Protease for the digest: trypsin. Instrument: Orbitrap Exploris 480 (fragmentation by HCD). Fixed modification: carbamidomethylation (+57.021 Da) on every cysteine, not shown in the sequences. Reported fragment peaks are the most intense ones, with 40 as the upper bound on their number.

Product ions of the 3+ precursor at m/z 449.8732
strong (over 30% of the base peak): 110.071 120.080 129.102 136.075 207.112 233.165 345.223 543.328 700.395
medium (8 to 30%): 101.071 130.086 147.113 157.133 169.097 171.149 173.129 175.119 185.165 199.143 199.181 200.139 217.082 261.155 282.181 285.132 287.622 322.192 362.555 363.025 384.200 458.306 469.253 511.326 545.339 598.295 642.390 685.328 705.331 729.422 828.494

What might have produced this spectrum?
  THHDTASEFFR, 0.99

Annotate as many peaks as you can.
immonium H at 110.071 | immonium F at 120.080 | y1 at 175.119 | b5-H2O(2+) at 287.622 | y3 at 469.253 | y4 at 598.295 | y5 at 685.328
Probable co-eluting peptide: AYFHVSPSIGIR, 3+, precursor 449.58. Ions: y3 at 345.223 | y4 at 458.306 | y5 at 545.339 | y6 at 642.390 | b6 at 705.331 | y7 at 729.422 | y8 at 828.494